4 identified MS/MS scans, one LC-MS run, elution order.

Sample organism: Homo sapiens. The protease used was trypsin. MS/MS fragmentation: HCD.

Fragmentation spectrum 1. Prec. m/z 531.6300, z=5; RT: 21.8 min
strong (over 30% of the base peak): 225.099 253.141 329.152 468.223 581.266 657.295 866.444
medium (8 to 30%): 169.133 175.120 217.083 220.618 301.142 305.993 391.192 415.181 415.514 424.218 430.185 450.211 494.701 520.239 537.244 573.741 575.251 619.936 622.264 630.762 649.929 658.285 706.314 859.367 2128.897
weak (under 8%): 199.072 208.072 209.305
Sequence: SHSGVSENDSRPASPSAESDHESER
ID confidence: fairly high, 90%
Also possible: -
PTMs: none
Bonds covered: 11 of 24
Neutral mass: 2653.114 Da
Ions assigned:
* 175.120 = y(1)
* 199.072 = int. SE-H2O
* 217.083 = int. SE
* 225.099 = b(2)
* 329.152 = y(5)^2+
* 391.192 = y(3)
* 415.181 = y(11)^3+
* 415.514 = y(11)^3+ 13C
* 430.185 = y(7)^2+
* 450.211 = b(5)-H2O
* 468.223 = b(5)
* 494.701 = y(8)^2+
* 520.239 = y(4)
* 537.244 = b(6)-H2O
* 573.741 = y(10)^2+
* 581.266 = y(16)^3+
* 622.264 = y(11)^2+
* 657.295 = y(5)
* 706.314 = b(14)^2+
* 859.367 = y(7)

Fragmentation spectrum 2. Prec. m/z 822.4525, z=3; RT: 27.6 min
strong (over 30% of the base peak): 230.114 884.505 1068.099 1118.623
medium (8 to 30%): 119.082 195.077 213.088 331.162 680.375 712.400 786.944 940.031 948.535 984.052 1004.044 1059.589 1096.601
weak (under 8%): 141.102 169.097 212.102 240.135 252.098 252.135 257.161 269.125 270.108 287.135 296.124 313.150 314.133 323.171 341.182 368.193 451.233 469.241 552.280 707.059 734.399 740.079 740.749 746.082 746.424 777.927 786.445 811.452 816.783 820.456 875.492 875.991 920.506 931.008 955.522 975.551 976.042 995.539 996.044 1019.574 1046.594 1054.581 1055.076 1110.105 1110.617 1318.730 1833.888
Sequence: TQTPAAQPVPRPVSQARPPPNQK
ID confidence: fairly high, 90%
Also possible: -
PTMs: none
Bonds covered: 9 of 22
Neutral mass: 2464.336 Da
Ions assigned:
* 141.102 = int. PA-CO
* 169.097 = int. PA
* 212.102 = b(2)-H2O
* 213.088 = b(2)-NH3
* 230.114 = b(2)
* 240.135 = int. PAA
* 257.161 = y(2)-H2O
* 269.125 = int. SQA-H2O
* 287.135 = int. SQA
* 313.150 = b(3)-H2O
* 314.133 = b(3)-NH3
* 331.162 = b(3)
* 341.182 = int. TPAA
* 368.193 = int. PAAQ
* 469.241 = y(4)-NH3
* 552.280 = b(6)-H2O
* 680.375 = y(6)
* 712.400 = y(20)^3+
* 746.082 = y(21)^3+
* 777.927 = y(14)-NH3^2+
* 786.445 = y(14)^2+
* 786.944 = y(14)^2+ 13C
* 816.783 = prec-NH3^3+
* 875.492 = y(16)-H2O^2+
* 875.991 = y(16)-NH3^2+
* 884.505 = y(16)^2+
* 948.535 = y(17)^2+
* 984.052 = y(18)^2+
* 1019.574 = y(19)^2+
* 1059.589 = y(20)-NH3^2+
* 1068.099 = y(20)^2+
* 1110.105 = y(21)-NH3^2+
* 1118.623 = y(21)^2+
* 1318.730 = y(12)

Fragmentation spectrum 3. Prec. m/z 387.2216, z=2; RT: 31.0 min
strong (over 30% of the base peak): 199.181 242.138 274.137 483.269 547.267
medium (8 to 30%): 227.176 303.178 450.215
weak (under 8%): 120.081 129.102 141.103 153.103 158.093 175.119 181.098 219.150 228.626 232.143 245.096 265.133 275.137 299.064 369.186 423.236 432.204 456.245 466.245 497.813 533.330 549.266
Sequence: ILPM[Oxidation]AGR
ID confidence: high, 99%
Also possible: -
PTMs: oxidation on M4
Bonds covered: 5 of 6
Neutral mass: 772.429 Da
Ions assigned:
* 158.093 = y(1)-NH3
* 175.119 = y(1)
* 199.181 = a(2)
* 227.176 = b(2)
* 232.143 = y(2)
* 242.138 = y(5)-CH4SO^2+
* 245.096 = int. PM[Oxidation]
* 274.137 = y(5)^2+
* 303.178 = y(3)
* 432.204 = y(4)-H2O
* 450.215 = y(4)
* 483.269 = y(5)-CH4SO
* 547.267 = y(5)

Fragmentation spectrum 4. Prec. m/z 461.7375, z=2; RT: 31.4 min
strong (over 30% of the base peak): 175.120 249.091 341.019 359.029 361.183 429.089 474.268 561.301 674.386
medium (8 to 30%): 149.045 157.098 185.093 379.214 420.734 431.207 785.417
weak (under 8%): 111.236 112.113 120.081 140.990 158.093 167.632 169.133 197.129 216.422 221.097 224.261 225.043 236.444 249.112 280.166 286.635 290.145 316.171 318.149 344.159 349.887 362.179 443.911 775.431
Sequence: M[Oxidation]TLSLADR
ID confidence: high, 99%
Also possible: -
PTMs: oxidation on M1
Bonds covered: 7 of 7
Neutral mass: 921.460 Da
Ions assigned:
* 158.093 = y(1)-NH3
* 175.120 = y(1)
* 185.093 = b(2)-CH4SO
* 221.097 = a(2)
* 249.091 = b(2)
* 290.145 = y(2)
* 361.183 = y(3)
* 362.179 = b(3)
* 379.214 = y(7)-H2O^2+
* 474.268 = y(4)
* 561.301 = y(5)
* 674.386 = y(6)
* 775.431 = y(7)